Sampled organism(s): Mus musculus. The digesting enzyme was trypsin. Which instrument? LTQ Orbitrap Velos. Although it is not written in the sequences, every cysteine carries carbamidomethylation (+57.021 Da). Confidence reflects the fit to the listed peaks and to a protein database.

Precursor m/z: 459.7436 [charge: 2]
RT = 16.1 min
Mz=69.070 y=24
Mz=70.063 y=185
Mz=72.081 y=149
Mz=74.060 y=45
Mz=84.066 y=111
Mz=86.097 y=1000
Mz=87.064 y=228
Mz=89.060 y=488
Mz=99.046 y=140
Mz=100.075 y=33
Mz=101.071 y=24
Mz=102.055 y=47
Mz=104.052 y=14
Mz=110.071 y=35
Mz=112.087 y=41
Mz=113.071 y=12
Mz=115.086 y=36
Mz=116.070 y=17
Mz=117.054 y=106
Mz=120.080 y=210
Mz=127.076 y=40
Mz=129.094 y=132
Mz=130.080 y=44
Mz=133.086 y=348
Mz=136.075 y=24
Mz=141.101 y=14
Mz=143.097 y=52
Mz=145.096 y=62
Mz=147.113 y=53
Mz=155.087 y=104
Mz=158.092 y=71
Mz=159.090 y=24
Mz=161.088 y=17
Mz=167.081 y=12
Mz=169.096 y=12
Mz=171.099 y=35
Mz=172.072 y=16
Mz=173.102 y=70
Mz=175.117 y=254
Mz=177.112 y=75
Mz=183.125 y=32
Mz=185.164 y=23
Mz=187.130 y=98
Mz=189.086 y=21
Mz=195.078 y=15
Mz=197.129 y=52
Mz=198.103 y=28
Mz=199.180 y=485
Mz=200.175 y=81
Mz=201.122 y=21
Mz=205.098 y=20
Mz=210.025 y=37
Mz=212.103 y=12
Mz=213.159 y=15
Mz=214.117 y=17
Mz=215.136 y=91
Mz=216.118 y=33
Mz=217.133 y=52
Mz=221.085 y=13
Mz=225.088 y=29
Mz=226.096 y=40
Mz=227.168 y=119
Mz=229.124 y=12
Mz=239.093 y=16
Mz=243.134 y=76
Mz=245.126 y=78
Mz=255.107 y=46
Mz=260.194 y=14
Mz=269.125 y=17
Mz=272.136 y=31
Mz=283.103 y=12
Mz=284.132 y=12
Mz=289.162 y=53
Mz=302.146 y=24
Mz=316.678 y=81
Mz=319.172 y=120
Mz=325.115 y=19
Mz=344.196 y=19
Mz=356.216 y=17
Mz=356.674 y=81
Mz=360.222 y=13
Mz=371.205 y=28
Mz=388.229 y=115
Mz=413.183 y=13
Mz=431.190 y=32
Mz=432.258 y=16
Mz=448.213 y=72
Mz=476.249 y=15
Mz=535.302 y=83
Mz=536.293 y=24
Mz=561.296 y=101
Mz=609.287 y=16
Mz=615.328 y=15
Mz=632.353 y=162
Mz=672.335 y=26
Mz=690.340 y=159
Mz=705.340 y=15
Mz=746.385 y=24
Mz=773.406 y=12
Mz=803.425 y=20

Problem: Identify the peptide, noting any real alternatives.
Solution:
1. ATNPFVNR (prob. 99%)

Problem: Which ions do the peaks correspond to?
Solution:
175.117	y1
120.080	immonium F
70.063	immonium P
632.353	y5
72.081	immonium V
388.229	y3
535.302	y4
316.678	y5^2
158.092	y1-NH3
145.096	a2
289.162	y2
74.060	immonium T
112.087	immonium R-NH3
272.136	y2-NH3
371.205	y3-NH3
746.385	y6
344.196	internal PFV
269.125	b3-H2O
615.328	y5-NH3
Another precursor seems to contribute: IIEIEGSR [z=2] - y3 319.172, b3 356.216, y4 448.213, y5 561.296, y6 690.340, y7 803.425